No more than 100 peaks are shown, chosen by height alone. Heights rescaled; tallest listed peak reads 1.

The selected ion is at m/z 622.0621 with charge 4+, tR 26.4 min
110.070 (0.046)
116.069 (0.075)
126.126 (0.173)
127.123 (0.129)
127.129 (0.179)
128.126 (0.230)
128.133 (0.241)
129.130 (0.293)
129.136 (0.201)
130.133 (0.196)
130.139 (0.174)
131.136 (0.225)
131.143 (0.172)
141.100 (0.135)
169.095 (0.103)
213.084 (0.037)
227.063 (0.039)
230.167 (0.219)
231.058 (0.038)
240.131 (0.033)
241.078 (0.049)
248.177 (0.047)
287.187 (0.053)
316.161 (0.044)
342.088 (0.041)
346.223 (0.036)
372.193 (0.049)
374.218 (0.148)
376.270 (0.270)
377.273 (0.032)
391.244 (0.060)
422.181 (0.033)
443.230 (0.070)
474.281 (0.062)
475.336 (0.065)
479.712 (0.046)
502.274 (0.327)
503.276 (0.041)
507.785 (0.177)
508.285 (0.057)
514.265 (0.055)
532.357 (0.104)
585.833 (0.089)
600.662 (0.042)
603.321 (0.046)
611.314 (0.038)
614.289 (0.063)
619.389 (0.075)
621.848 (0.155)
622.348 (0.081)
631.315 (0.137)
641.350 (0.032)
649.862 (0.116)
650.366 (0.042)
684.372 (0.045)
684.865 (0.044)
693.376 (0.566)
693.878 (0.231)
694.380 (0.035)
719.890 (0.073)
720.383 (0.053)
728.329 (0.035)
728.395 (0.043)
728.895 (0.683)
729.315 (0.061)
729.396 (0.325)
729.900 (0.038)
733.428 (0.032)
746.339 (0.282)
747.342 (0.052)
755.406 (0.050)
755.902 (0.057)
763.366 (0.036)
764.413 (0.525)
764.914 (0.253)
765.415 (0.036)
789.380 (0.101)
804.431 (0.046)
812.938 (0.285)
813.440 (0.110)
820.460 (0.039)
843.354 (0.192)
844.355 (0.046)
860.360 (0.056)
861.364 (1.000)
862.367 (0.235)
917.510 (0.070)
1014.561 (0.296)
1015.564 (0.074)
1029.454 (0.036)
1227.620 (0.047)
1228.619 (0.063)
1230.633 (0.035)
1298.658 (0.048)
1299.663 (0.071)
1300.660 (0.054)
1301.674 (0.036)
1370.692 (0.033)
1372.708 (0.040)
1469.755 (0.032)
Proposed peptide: [TMT6plex]-GSQEDDPAASQRPPSNSGVK[TMT6plex]
Posterior probability: 99%
Error: -16.8 ppm
Explained intensity: 87%
From protein: Transcription factor 20 (Tcf20, Q9EPQ8)
Species: Mus musculus
Measured neutral mass: 2484.219 Da
Peak labels:
y1 376.270
y2 475.336
y3 532.357
y4 619.389
y5 733.428
y6 820.460
y7 917.510
y8 1014.561
y8 2+ 507.785
y9 2+ 585.833
y10 2+ 649.862
y11 2+ 693.376
y12 2+ 728.895
y13 2+ 764.413
y14 2+ 812.938
b1 287.187
b2 374.218
b3 502.274
b4 631.315
b5 746.339
b6 861.364
b8 1029.454
y10-NH3 2+ 641.350
y11-H2O 2+ 684.372
y12-H2O 2+ 719.890
y13-H2O 2+ 755.406
y13-NH3 2+ 755.902
y14-NH3 2+ 804.431
b4-NH3 614.289
b5-H2O 728.329
b5-NH3 729.315
b6-H2O 843.354
a2 346.223
a3 474.281
a4 603.321
internal-PA-CO 141.100
internal-PA 169.095
internal-DP 213.084
internal-DD 231.058
internal-PAA 240.131
internal-SQR 372.193
internal-ASQR 443.230
internal-PAASQR 611.314
whole tag 230.167
tag reporter 126.126
tag reporter 127.123
tag reporter 127.129
tag reporter 128.126
tag reporter 128.133
tag reporter 129.130
tag reporter 129.136
tag reporter 130.133
tag reporter 130.139
tag reporter 131.136
tag reporter 131.143
y1 M+1 377.273
b3 M+1 503.276
y8 2+ M+1 508.285
y10 2+ M+1 650.366
y11 2+ M+1 693.878
y11 2+ M+2 694.380
y12 2+ M+1 729.396
y12 2+ M+2 729.900
b5 M+1 747.342
y13 2+ M+1 764.914
y13 2+ M+2 765.415
y14 2+ M+1 813.440
b6-H2O M+1 844.355
b6 M+1 862.367
y8 M+1 1015.564

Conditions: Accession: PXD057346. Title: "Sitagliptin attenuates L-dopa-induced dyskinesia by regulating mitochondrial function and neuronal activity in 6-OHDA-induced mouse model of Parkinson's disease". Sample from Mus musculus. Conditions of this sample: run type: fraction series; material: striatum; mixed conditions: vehicle + L-dopa and sitagliptin + L-dopa; fraction: fraction 01. Peptides were produced with trypsin as the protease. Acquired on Orbitrap Exploris 240 with HCD.